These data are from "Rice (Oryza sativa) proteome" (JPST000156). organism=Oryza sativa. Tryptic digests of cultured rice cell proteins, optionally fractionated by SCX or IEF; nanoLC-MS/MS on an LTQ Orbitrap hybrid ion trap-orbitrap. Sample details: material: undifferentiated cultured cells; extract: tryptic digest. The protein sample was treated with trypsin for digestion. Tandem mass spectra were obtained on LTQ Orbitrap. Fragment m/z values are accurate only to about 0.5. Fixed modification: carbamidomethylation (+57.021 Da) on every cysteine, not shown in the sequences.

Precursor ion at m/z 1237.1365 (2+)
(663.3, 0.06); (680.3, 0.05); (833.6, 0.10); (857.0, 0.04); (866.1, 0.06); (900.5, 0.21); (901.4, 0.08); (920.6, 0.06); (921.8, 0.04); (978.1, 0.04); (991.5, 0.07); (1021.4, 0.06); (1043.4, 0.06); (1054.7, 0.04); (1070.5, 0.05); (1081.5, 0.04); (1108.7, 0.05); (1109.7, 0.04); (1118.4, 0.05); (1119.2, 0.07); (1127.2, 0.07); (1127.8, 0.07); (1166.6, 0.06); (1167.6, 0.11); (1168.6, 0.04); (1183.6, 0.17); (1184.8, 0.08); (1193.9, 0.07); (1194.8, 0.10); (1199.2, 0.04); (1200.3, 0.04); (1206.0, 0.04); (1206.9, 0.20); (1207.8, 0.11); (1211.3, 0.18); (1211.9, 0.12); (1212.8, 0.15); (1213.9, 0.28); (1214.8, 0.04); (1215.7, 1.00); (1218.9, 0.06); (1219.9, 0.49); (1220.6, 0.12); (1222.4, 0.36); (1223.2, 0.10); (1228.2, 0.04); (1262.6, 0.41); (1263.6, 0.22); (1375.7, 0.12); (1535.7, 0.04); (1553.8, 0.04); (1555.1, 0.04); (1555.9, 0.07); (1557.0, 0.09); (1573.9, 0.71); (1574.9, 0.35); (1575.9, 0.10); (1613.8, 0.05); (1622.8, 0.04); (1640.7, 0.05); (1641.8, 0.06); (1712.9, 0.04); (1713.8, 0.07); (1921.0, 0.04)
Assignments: 833.6 = y7+, 920.6 = y8+, 1021.4 = y9+, 1108.7 = y10+, 1262.6 = y12+, 1375.7 = y13+, 1573.9 = y15+, 1127.2 = y21++, 900.5 = b8+, 1211.9 = b11+, 1553.8 = b15+, 1640.7 = b16+, 1555.9 = y15-H2O+, 1712.9 = y16-NH3+, 1081.5 = b10-NH3+, 1194.8 = b11-NH3+, 1622.8 = b16-H2O+, 1921.0 = b19-NH3+, 1070.5 = a10+, 1183.6 = a11+, 1228.2 = precursor-H2O++, 901.4 = b8+ M+1, 1109.7 = y10+ M+1, 1263.6 = y12+ M+1, 1574.9 = y15+ M+1, 1641.8 = b16+ M+1
Potential peptides:
1. GYPANQLRPTIPGSTSPLSVMMR | 0.90
PTMs: none | Precursor mass error: -1.3 ppm | Intensity explained: 42% | Bonds covered: 8 of 22 | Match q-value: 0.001 | Protein match: phosphoribosylformylglycinamidine synthase (B1099D03.28, Q5N8R3) | Position in protein: 374-396 | Observed mass: 2472.258 Da